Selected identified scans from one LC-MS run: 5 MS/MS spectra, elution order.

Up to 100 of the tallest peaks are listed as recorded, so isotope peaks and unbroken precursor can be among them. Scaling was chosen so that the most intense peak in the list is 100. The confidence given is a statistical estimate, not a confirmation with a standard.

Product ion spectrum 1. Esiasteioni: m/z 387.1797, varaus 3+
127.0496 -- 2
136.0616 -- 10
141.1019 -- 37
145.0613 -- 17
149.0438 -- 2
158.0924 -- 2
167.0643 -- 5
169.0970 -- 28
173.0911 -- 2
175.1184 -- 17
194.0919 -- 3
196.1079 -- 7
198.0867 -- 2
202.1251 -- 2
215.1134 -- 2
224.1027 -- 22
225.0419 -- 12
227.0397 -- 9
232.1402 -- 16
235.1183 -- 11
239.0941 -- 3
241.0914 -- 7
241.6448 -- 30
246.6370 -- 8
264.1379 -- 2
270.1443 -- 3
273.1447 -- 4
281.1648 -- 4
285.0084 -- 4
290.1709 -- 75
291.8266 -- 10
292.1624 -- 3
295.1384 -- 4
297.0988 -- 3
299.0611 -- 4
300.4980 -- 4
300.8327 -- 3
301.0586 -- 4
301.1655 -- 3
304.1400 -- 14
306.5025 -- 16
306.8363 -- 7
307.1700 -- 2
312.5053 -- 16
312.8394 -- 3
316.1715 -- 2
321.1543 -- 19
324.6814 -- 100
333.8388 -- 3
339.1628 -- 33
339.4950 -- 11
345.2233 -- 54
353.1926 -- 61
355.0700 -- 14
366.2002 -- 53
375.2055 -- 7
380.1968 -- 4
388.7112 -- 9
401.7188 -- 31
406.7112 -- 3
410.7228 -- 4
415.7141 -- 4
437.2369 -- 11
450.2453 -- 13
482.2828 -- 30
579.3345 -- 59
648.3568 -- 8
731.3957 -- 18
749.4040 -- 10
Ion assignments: 175.12 -> y1 +R; 232.14 -> y2 +G; 345.22 -> y3 +L; 482.28 -> y4 +H; 241.64 -> y4(2+); 579.33 -> y5 +P; 290.17 -> y5(2+); 339.16 -> y9(3+); 145.06 -> b2 +GS; 158.09 -> y1-NH3; 215.11 -> y2-NH3; 648.36 -> y6-H3PO4; 324.68 -> y6-H3PO4(2+); 749.40 -> y7-H3PO4; 375.21 -> y7-H3PO4(2+); 410.72 -> y8-H3PO4(2+); 127.05 -> b2-H2O; 224.10 -> b3-H2O; 295.14 -> b4-H2O; 415.71 -> b9-H3PO4(2+); 141.10 -> int(PA-CO); 169.10 -> int(PA); 173.09 -> int(AT); 235.12 -> int(PH); 270.14 -> int(PAT); 339.50 -> y9(3+)+i
Ranked matches:
* GSPATS(+79.97)PHLGR (98%)

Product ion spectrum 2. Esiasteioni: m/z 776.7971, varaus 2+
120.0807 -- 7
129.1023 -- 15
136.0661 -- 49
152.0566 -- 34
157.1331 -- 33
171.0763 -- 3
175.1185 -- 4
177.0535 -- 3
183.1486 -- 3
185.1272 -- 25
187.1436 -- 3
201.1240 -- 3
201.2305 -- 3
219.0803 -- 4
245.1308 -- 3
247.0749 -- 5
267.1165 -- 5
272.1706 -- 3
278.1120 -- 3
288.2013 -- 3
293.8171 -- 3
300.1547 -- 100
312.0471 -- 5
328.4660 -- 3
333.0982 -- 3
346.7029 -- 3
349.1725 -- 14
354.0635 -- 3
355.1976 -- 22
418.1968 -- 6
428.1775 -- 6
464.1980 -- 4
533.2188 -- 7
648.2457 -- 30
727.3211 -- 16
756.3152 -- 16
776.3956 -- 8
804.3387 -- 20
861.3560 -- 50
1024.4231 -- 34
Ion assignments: 349.17 -> y3 +KDS; 464.20 -> y4 +D; 185.13 -> b2 +LA; 300.15 -> b3 +D; 533.22 -> y5-H3PO4; 648.25 -> y6-H3PO4; 804.34 -> y8-H3PO4; 861.36 -> y9-H3PO4; 1024.42 -> y10-H3PO4; 157.13 -> a2; 219.08 -> int(DM-CO); 247.07 -> int(DM); 278.11 -> int(YGG)
Ranked matches:
* LADMYGGVDS(+79.97)DKDS (90%)

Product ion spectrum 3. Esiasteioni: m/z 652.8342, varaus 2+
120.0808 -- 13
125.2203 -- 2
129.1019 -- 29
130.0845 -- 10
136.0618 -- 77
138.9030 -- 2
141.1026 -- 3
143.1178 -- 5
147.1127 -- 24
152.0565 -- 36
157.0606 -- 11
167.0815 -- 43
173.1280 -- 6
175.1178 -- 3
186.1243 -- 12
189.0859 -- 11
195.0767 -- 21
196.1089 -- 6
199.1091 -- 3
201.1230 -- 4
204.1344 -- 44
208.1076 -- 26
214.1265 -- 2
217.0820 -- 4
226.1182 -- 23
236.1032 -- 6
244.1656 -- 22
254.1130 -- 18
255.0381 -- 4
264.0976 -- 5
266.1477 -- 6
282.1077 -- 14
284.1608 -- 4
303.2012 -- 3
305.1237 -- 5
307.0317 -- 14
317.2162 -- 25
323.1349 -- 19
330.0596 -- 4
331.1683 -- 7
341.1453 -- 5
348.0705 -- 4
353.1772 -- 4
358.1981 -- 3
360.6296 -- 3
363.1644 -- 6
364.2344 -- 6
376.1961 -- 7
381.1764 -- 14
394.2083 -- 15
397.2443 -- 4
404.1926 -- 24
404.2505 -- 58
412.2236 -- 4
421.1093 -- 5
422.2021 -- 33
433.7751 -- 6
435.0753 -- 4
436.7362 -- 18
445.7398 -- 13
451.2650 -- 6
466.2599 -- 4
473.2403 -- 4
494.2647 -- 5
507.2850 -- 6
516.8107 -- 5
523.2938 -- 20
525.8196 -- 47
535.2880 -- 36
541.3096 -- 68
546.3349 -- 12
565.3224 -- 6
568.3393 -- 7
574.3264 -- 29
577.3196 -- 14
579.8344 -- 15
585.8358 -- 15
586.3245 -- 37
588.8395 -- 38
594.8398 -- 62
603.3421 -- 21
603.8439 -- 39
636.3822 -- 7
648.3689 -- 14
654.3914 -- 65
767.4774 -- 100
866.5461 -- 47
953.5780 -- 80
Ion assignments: 147.11 -> y1 +K; 204.13 -> y2 +G; 317.22 -> y3 +L; 404.25 -> y4 +S; 541.31 -> y5 +H; 767.48 -> y7 +LI; 866.55 -> y8 +V; 433.78 -> y8(2+); 953.58 -> y9 +S; 525.82 -> y10(2+) +P; 255.04 -> b2 +SS(+79.97); 129.10 -> y1-H2O; 130.08 -> y1-NH3; 186.12 -> y2-H2O; 523.29 -> y5-H2O; 636.38 -> y6-H2O; 516.81 -> y10-H2O(2+); 157.06 -> b2-H3PO4; 254.11 -> b3-H3PO4; 341.15 -> b4-H3PO4; 421.11 -> b4-H2O; 445.74 -> b9-H3PO4(2+); 603.84 -> prec-H3PO4(2+); 173.13 -> int(SL-CO); 201.12 -> int(SL); 266.15 -> int(PSV-H2O); 284.16 -> int(PSV); 364.23 -> int(LIH); 397.24 -> int(PSVL); 451.27 -> int(LIHS)
Ranked matches:
* SS(+79.97)PSVLIHSLGK (85%)
* S(+79.97)SPSVLIHSLGK (15%)

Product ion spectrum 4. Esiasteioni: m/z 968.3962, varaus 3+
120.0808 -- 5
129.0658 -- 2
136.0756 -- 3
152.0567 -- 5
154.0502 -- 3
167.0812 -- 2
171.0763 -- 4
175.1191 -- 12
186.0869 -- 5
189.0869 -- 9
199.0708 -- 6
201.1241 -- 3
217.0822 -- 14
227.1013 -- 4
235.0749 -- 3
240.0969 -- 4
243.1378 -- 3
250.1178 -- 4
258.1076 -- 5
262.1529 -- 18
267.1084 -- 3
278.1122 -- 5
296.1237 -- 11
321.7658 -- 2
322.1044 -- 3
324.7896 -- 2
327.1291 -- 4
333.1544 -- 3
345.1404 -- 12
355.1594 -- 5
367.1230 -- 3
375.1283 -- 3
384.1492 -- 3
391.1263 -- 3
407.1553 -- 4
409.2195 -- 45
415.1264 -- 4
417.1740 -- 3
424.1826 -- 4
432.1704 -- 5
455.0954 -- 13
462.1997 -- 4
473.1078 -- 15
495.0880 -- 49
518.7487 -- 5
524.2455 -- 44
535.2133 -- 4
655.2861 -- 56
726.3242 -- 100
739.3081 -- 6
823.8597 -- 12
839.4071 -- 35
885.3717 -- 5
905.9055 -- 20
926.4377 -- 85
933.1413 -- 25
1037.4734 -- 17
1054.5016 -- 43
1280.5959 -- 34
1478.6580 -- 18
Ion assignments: 175.12 -> y1 +R; 262.15 -> y2 +S; 409.22 -> y3 +F; 524.25 -> y4 +D; 655.29 -> y5 +M; 726.32 -> y6 +A; 839.41 -> y7 +L; 926.44 -> y8 +S; 1054.50 -> y9 +Q; 1280.60 -> y11 +PE; 217.08 -> b2 +SE; 345.14 -> b3 +Q; 432.17 -> b4 +S; 1037.47 -> y9-NH3; 518.75 -> y9-H2O(2+); 1478.66 -> y13-H3PO4; 905.91 -> y16-H3PO4(2+); 199.07 -> b2-H2O; 327.13 -> b3-H2O; 189.09 -> a2; 186.09 -> int(GQ); 201.12 -> int(SI); 227.10 -> int(PE); 235.07 -> int(SM(+15.99)); 240.10 -> int(EQ-H2O); 258.11 -> int(EQ); 322.10 -> int(SSM(+15.99)); 333.15 -> int(FGQ); 355.16 -> int(PEQ); 462.20 -> int(EFGQ); 120.08 -> immonium F
Ranked matches:
* SEQSSM(+15.99)SIEFGQES(+79.97)PEQSLAMDFSR (98%)

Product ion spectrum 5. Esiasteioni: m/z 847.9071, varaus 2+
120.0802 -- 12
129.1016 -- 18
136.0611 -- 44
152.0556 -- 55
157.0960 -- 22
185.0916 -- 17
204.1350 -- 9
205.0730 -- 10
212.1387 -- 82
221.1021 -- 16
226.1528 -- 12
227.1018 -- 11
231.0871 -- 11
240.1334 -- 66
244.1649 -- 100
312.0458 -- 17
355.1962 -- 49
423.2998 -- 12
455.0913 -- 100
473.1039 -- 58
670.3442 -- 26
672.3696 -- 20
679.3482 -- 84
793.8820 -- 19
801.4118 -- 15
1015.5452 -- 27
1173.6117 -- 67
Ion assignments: 244.16 -> y2 +PK; 672.37 -> y5 +WLE; 801.41 -> y6 +E; 1015.55 -> y8 +TI; 1173.61 -> y10 +GT; 679.35 -> y12(2+) +PS; 129.10 -> y1-H2O; 226.15 -> y2-H2O; 355.20 -> y3-H2O; 670.34 -> y12-H2O(2+); 240.13 -> b3-H3PO4; 157.10 -> int(PS-CO); 185.09 -> int(PS); 227.10 -> int(EP)
Ranked matches:
* GS(+79.97)LPSGTTIEWLEPK (85%)

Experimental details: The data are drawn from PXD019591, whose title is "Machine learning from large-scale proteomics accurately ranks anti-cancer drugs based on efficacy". The analysed material came from Homo sapiens. Experimental condition: material: cancer cell line. Enzyme: trypsin. The peptides were measured on Q Exactive Plus.